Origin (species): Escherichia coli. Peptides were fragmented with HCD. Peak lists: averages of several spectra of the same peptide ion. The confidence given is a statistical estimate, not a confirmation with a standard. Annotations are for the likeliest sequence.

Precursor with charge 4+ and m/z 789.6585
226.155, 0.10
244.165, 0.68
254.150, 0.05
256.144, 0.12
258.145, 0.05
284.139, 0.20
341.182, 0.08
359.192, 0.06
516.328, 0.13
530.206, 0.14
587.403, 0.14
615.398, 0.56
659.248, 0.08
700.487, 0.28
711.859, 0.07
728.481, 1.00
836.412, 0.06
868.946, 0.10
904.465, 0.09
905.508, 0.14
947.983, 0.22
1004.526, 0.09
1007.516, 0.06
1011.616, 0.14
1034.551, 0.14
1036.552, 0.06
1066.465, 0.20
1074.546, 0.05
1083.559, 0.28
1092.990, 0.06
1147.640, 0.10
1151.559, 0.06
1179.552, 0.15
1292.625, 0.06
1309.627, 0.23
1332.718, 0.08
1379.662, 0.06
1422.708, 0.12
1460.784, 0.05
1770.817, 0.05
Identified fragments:
m/z 244.165: y2 +PK
m/z 359.192: y3 +D
m/z 836.412: y7
m/z 1151.559: y10 +TDV
m/z 1309.627: y12 +GT
m/z 1422.708: y13 +I
m/z 711.859: y13++
m/z 516.328: b4
m/z 615.398: b5 +V
m/z 728.481: b6 +I
m/z 1011.616: b8 +PW
m/z 226.155: y2-H2O
m/z 341.182: y3-H2O
m/z 587.403: a5
m/z 700.487: a6
m/z 256.144: int. PW-CO
m/z 284.139: int. PW
m/z 530.206: int. PWMD
m/z 659.248: int. PWMDE
Top hit: RIVFVIPWMDEFSIIGTTDVEYKGDPK
Posterior probability: 90%
Modified residues: none
Elemental formula: C147H223N33O42S
Monoisotopic mass: 3154.6049 Da
Cleavages seen: 10 of 26
Order taken from the database: R1-F4, P7-W8, M9-I14, G16-T17, T18-V20, E21-G24, P26-K27